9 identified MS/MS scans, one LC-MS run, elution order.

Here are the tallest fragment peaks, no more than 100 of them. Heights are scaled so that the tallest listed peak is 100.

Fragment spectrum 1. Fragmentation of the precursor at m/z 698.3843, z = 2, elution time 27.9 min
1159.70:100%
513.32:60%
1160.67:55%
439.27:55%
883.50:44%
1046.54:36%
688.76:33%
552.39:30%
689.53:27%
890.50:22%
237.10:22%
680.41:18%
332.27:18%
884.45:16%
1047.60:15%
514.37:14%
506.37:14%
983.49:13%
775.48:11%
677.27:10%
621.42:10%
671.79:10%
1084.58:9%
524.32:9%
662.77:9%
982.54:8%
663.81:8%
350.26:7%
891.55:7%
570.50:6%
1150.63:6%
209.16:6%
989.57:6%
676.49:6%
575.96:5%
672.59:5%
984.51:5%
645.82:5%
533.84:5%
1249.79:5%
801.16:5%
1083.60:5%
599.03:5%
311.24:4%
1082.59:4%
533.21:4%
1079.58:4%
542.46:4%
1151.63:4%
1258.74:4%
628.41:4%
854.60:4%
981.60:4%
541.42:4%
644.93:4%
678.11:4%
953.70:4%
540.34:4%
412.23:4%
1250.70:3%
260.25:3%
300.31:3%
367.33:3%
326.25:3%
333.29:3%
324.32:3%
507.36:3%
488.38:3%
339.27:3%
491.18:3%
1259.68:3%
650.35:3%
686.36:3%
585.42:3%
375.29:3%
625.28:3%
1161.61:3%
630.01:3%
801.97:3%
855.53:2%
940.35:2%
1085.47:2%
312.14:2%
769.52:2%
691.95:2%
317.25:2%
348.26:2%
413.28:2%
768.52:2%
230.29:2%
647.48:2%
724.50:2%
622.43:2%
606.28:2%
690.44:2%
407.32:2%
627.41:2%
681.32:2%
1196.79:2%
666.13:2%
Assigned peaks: 209.16: a_2, 237.10: b_2, 300.31: y_3-NH3, 317.25: y_3, 332.27: b_3-H2O, 350.26: b_3, 407.32: b_4, 488.38: b_5-H2O, 506.37: b_5, 507.36: b_5 isotope, 513.32: y_5, 514.37: y_5 isotope, 621.42: b_6, 622.43: b_6 isotope, 628.41: y_6, 768.52: b_7, 775.48: y_7, 883.50: b_8, 884.45: b_8 isotope, 890.50: y_8, 891.55: y_8 isotope, 989.57: y_9, 1046.54: y_10, 1047.60: y_10 isotope, 1079.58: b_10, 1150.63: b_11, 1151.63: b_11 isotope, 1159.70: y_11, 1160.67: y_11 isotope, 1249.79: b_12, 1250.70: b_12 isotope, 1258.74: y_12, 1259.68: y_12 isotope
Likeliest peptide: HVIGVDFDPVAVK [secure, 99%]
Mods: none
Formula: C65H102N16O18
Monoisotopic mass: 1394.7558 Da
Explained intensity: 55%
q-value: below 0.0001

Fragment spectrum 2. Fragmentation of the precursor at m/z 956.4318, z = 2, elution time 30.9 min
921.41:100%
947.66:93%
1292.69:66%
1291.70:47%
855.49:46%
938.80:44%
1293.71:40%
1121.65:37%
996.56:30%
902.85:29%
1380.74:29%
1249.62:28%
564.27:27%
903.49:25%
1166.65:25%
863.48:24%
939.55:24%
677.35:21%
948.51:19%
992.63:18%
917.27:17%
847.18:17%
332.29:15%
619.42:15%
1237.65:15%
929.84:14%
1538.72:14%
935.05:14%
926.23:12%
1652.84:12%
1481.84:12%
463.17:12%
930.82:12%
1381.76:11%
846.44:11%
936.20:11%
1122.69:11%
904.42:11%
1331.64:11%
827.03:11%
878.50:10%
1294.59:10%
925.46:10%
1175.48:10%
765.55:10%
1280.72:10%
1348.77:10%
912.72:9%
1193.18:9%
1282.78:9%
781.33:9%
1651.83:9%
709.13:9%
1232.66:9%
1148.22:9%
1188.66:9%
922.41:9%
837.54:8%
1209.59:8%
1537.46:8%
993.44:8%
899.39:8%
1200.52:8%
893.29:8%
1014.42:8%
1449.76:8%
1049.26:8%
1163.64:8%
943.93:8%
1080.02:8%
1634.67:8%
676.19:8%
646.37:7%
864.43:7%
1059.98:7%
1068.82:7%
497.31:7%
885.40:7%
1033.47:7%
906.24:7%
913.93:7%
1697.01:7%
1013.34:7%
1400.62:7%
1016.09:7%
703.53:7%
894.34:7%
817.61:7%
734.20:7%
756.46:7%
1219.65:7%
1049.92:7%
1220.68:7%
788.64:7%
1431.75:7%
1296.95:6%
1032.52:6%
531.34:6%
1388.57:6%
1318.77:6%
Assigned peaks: 332.29: y_4, 463.17: y_5, 564.27: y_6, 646.37: b_7-NH3, 677.35: y_7, 827.03: y_15++, 846.44: y_8-NH3 or y_16-H2O++, 855.49: y_16++, 863.48: y_8, 864.43: y_8 isotope, 903.49: b_9-NH3, 904.42: b_9-NH3 isotope, 906.24: y_17++, 947.66: parent-H2O++, 992.63: y_9, 993.44: y_9 isotope, 1032.52: b_10-NH3, 1121.65: y_10, 1122.69: y_10 isotope, 1232.66: y_11-NH3, 1249.62: y_11, 1331.64: b_12-NH3, 1348.77: b_12, 1380.74: y_12, 1381.76: y_12 isotope, 1431.75: b_13-H2O, 1449.76: b_13, 1481.84: y_13, 1538.72: y_14, 1651.83: b_15, 1652.84: y_15
Likeliest peptide: TTGNGTMQEEWLTMAGGK [secure, 99%]
Mods: none
Formula: C79H126N22O29S2
Monoisotopic mass: 1910.8502 Da
Explained intensity: 37%
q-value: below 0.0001

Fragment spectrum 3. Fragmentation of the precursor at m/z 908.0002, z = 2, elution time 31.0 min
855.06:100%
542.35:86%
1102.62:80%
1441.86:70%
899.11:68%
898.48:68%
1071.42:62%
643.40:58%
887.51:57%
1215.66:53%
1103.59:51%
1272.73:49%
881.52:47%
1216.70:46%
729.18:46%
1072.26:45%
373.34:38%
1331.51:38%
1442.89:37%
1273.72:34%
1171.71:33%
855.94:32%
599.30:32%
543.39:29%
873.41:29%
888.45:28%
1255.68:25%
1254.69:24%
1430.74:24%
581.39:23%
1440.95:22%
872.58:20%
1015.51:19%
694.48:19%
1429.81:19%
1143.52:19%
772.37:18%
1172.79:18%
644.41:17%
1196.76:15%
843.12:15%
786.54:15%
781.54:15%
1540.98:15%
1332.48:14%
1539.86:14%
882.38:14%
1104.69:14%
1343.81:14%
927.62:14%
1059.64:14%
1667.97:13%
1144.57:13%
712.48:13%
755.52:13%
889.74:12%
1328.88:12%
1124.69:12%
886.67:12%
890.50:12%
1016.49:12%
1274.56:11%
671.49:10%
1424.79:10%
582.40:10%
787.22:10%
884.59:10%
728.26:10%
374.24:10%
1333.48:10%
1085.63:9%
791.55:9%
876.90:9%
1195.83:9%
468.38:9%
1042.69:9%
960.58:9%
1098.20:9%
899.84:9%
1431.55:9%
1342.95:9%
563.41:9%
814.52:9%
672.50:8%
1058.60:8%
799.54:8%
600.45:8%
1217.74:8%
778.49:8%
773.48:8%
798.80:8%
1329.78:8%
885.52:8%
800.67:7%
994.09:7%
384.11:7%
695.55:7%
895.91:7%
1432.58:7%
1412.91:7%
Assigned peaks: 373.34: y_3, 374.24: y_3 isotope, 468.38: y_4-H2O, 599.30: b_6-H2O, 712.48: y_6-NH3, 729.18: y_6, 798.80: y_14++, 899.11: parent-H2O++, 1215.66: b_11, 1216.70: b_11 isotope, 1412.91: y_12, 1424.79: b_13-H2O
Likeliest peptide: MSALTLKEVIENIEPK [probable, 90%]
Mods: none
Formula: C80H139N19O26S
Monoisotopic mass: 1813.9859 Da
Explained intensity: 15%
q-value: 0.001

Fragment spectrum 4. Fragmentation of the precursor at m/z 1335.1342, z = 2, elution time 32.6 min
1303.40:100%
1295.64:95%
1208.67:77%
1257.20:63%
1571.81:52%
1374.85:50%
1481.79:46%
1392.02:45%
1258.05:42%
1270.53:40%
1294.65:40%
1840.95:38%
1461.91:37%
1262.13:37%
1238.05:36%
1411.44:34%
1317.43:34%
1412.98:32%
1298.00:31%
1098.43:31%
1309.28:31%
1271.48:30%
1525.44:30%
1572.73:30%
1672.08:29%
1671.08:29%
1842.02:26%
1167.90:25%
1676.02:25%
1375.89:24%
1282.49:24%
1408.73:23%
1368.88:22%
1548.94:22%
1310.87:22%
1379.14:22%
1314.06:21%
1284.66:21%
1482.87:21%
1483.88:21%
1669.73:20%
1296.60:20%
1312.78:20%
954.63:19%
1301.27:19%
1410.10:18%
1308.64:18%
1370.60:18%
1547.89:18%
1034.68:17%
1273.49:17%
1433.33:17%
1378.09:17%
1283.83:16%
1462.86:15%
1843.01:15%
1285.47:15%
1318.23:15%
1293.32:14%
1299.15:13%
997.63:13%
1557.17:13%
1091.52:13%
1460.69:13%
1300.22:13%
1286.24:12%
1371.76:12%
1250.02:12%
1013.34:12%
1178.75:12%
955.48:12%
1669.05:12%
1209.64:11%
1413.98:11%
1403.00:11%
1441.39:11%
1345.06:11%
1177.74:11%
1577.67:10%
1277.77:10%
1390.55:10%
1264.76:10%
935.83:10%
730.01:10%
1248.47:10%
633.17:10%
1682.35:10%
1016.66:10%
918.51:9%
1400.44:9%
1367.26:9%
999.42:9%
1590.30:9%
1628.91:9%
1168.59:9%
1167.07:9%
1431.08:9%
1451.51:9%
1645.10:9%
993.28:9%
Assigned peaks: 633.17: b_5, 997.63: y_8, 999.42: b_9, 1208.67: y_10, 1209.64: y_10 isotope, 1295.64: y_11, 1296.60: y_11 isotope, 1374.85: b_12, 1375.89: b_12 isotope, 1408.73: y_12, 1461.91: b_13, 1462.86: b_13 isotope, 1571.81: y_13, 1572.73: y_13 isotope, 1840.95: y_16, 1842.02: y_16 isotope
Likeliest peptide: M[+15.9949]HSFNPVGLVYLSPNNEIYTDSR [probable, 90%]
Mods: oxidation on M1
Formula: C118H177N31O38S
Monoisotopic mass: 2668.2592 Da
Explained intensity: 24%
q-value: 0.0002

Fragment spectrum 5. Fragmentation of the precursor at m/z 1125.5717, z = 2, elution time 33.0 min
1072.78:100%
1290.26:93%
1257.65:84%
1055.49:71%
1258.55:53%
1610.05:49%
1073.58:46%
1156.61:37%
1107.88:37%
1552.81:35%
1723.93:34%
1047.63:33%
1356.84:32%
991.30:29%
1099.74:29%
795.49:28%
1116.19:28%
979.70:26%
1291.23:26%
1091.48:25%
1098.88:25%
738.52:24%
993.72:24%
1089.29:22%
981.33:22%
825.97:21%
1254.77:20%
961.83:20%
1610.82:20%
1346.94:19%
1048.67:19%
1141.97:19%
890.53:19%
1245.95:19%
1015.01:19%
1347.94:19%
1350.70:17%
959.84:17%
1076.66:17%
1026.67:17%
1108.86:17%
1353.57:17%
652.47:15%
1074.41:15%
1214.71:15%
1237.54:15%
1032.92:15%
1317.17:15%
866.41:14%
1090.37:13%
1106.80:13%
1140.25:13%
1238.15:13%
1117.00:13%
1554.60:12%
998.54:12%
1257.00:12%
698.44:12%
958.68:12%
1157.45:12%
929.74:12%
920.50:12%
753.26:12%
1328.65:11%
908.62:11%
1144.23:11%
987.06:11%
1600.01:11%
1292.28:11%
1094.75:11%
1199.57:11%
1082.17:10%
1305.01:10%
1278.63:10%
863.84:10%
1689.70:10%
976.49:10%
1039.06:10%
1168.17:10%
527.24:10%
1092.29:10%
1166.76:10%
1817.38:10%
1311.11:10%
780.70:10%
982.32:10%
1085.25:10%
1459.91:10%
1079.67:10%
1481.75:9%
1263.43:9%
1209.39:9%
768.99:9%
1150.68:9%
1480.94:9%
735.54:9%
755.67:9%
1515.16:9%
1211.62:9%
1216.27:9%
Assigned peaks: 652.47: y_5, 698.44: b_8, 795.49: b_9, 991.30: y_19++, 993.72: b_11, 998.54: y_8, 1047.63: y_20++, 1076.66: b_12-H2O, 1094.75: b_12, 1099.74: y_9, 1156.61: y_10, 1157.45: y_10 isotope, 1257.65: y_11, 1258.55: y_11 isotope, 1356.84: y_12, 1552.81: y_14, 1610.05: y_15, 1723.93: y_16
Likeliest peptide: GVISGINGPVVTGTNMTAFQMR [secure, 99%]
Mods: none
Formula: C96H160N28O30S2
Monoisotopic mass: 2249.1297 Da
Explained intensity: 28%
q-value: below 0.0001

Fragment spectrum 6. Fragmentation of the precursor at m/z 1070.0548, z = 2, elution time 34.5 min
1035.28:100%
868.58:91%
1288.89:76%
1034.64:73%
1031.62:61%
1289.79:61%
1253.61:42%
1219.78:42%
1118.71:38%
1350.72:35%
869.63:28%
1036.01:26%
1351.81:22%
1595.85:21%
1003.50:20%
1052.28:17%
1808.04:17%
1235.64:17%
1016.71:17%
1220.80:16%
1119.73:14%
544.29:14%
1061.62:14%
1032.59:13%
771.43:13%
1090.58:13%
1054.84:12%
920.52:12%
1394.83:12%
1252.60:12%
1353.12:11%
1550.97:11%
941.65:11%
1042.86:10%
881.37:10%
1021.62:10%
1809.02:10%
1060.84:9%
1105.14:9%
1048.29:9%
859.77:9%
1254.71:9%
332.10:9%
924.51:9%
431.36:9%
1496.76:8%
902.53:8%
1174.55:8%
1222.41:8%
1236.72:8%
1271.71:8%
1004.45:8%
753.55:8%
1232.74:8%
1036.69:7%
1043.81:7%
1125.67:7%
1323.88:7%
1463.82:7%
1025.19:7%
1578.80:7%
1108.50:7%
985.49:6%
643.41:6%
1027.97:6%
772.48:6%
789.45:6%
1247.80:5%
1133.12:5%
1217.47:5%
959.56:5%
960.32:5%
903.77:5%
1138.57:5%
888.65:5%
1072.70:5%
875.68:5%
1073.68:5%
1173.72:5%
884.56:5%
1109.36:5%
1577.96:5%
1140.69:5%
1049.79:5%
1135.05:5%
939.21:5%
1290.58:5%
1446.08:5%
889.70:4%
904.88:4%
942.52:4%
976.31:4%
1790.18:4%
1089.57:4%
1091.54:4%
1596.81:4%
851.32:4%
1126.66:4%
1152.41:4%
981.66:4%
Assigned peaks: 332.10: y_3, 431.36: y_4, 544.29: y_5, 643.41: y_6, 753.55: y_7-H2O, 771.43: b_8-H2O or y_7, 789.45: b_8, 868.58: y_8, 869.63: y_8 isotope, 902.53: b_9-H2O, 920.52: b_9, 976.31: y_18++, 1003.50: b_10-H2O, 1004.45: b_10-H2O isotope, 1021.62: b_10, 1031.62: y_9, 1032.59: y_9 isotope, 1090.58: b_11-H2O, 1091.54: b_11-H2O isotope, 1108.50: b_11, 1109.36: b_11 isotope, 1118.71: y_10, 1119.73: y_10 isotope, 1219.78: y_11, 1220.80: y_11 isotope, 1253.61: b_12-H2O, 1254.71: b_12-H2O isotope, 1271.71: b_12, 1350.72: y_12, 1351.81: y_12 isotope, 1463.82: y_13, 1496.76: b_14, 1550.97: y_14, 1578.80: b_15-NH3, 1595.85: b_15, 1596.81: b_15 isotope, 1808.04: b_17, 1809.02: b_17 isotope
Likeliest peptide: TSAELSSLMTSYPQVLVNAK [secure, 99%]
Mods: none
Formula: C93H155N23O32S
Monoisotopic mass: 2138.0929 Da
Explained intensity: 47%
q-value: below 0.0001

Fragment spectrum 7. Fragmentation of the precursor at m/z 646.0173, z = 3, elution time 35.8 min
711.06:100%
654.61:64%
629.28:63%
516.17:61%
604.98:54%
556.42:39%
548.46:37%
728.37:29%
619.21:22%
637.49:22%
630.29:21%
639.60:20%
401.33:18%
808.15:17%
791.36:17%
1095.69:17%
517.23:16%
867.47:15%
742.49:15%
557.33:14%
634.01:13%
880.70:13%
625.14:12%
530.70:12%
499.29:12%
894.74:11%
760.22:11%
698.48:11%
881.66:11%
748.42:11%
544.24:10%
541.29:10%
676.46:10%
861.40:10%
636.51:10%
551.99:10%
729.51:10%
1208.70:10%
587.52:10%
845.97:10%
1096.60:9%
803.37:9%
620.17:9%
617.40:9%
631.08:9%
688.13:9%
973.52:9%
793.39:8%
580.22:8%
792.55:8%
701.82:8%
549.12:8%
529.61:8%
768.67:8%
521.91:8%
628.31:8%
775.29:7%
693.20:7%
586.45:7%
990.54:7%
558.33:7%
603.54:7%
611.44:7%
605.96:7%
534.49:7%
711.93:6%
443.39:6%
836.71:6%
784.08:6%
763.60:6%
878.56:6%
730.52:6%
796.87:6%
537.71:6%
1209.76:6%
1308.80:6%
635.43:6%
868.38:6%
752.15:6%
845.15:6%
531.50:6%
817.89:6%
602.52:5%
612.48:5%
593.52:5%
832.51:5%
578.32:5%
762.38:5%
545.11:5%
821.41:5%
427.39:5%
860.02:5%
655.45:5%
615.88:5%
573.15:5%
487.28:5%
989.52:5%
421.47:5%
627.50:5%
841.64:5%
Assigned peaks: 401.33: y_3, 516.17: y_4, 517.23: y_4 isotope, 541.29: b_6, 548.46: b_12++, 604.98: b_13++, 629.28: y_5, 630.29: y_5 isotope, 654.61: b_14++, 698.48: y_13++, 711.06: b_15++, 728.37: y_6, 729.51: y_6 isotope, 808.15: b_17-H2O++, 841.64: y_7, 867.47: b_10, 868.38: b_10 isotope, 1095.69: b_12, 1096.60: b_12 isotope, 1208.70: b_13, 1209.76: b_13 isotope
Likeliest peptide: TGLVGIGDGPEVLVLDPER [secure, 99%]
Mods: none
Formula: C85H142N22O29
Monoisotopic mass: 1935.0313 Da
Explained intensity: 46%
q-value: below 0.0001

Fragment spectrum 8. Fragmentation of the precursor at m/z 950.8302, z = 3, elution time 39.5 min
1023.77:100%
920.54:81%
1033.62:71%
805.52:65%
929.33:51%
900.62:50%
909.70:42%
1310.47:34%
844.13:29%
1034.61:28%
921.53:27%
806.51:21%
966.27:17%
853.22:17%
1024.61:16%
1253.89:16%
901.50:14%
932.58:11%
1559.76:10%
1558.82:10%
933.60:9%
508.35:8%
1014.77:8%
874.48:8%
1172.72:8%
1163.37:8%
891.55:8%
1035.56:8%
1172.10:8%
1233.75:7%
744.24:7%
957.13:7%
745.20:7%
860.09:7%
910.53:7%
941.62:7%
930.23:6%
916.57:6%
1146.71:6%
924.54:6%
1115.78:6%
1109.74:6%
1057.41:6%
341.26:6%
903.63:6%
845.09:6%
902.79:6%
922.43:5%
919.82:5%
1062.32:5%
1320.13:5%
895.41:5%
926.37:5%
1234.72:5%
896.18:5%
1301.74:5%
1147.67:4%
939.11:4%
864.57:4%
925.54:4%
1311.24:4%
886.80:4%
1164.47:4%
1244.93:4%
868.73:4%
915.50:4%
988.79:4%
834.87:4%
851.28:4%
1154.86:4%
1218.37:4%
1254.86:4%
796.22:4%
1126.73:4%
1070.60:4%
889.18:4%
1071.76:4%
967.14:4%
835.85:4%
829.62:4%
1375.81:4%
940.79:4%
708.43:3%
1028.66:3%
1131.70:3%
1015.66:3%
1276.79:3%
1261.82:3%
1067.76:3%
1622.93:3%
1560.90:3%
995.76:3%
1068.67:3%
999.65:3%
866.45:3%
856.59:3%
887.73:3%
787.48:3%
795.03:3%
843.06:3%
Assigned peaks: 508.35: y_4, 708.43: y_6, 805.52: y_7, 806.51: y_7 isotope, 844.13: b_16-H2O++, 853.22: b_16++, 874.48: b_9, 900.62: b_17-H2O++, 909.70: b_17++, 920.54: y_8, 921.53: y_8 isotope, 966.27: b_18++, 1014.77: b_19-H2O++, 1023.77: b_19++, 1033.62: y_9, 1034.61: y_9 isotope, 1115.78: b_21++, 1131.70: b_11, 1146.71: y_10, 1172.10: b_22++, 1233.75: y_11, 1234.72: y_11 isotope, 1253.89: b_23++, 1310.47: b_24++, 1375.81: b_13
Likeliest peptide: IVADGTFGIKEEDIESILDPSLYIGR [secure, 99%]
Mods: none
Formula: C128H204N30O43
Monoisotopic mass: 2849.4699 Da
Explained intensity: 60%
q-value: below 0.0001

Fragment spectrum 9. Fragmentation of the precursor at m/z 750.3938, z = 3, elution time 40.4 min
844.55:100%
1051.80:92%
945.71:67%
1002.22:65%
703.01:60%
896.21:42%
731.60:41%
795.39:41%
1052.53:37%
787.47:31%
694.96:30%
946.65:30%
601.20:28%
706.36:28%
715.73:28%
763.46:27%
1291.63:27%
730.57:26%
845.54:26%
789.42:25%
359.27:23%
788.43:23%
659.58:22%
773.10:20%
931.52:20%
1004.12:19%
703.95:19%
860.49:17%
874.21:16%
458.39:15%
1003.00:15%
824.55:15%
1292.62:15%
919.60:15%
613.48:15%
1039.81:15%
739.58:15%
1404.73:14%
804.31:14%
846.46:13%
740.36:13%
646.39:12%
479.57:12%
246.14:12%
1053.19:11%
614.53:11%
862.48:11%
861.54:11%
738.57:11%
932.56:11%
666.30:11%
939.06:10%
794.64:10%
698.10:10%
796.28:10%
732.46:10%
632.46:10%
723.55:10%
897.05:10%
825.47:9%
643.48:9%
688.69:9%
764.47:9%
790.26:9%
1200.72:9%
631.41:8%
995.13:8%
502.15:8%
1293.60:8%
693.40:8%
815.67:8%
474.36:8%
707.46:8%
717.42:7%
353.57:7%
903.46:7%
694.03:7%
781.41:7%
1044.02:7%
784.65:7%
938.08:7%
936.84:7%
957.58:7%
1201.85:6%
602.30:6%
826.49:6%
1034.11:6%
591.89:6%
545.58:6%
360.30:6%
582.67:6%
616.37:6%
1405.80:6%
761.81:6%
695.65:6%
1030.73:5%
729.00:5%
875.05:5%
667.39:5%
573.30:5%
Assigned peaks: 246.14: y_2, 359.27: y_3, 360.30: y_3 isotope, 458.39: y_4, 474.36: a_5, 479.57: y_10++, 502.15: b_5, 573.30: a_6, 601.20: b_6, 602.30: b_6 isotope, 643.48: y_6, 646.39: b_13++, 659.58: y_13++, 694.03: b_14-H2O++, 694.96: y_14++, 703.01: b_14++, 730.57: y_7 or y_15++, 731.60: b_15++, 787.47: y_8, 789.42: b_8, 790.26: b_8 isotope, 794.64: b_17-H2O++, 824.55: y_17++, 844.55: y_9, 845.54: y_9 isotope, 860.49: b_9, 861.54: b_9 isotope, 874.21: y_18++, 896.21: b_19++, 903.46: a_10, 931.52: b_10, 932.56: b_10 isotope, 945.71: b_20++, 957.58: y_10, 1002.22: b_21++, 1004.12: y_20++, 1030.73: y_21-H2O++, 1039.81: y_21++, 1051.80: b_22++, 1291.63: b_13, 1292.62: b_13 isotope, 1404.73: b_14, 1405.80: b_14 isotope
Likeliest peptide: GIAMEVSTAASC[+57.0215]LIGGSNAVIVK as its M+1 isotope [probable, 90%]
Mods: carbamidomethylation on C12
Formula: C95H166N26O32S2
Monoisotopic mass: 2247.1603 Da
Explained intensity: 60%

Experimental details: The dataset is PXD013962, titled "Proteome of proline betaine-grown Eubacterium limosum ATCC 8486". Sample: Eubacterium limosum. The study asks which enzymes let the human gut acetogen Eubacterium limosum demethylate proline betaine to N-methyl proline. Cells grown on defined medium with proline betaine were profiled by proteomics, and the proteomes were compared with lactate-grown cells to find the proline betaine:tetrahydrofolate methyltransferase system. Sample details: strain: ATCC 8486; material: cells; medium: defined medium with 50 mM proline betaine; treatment: growth substrate proline betaine. Enzyme used for proteolysis: trypsin. Instrument = Orbitrap Fusion. Low-resolution MS/MS; allow 0.5 m/z on fragment masses.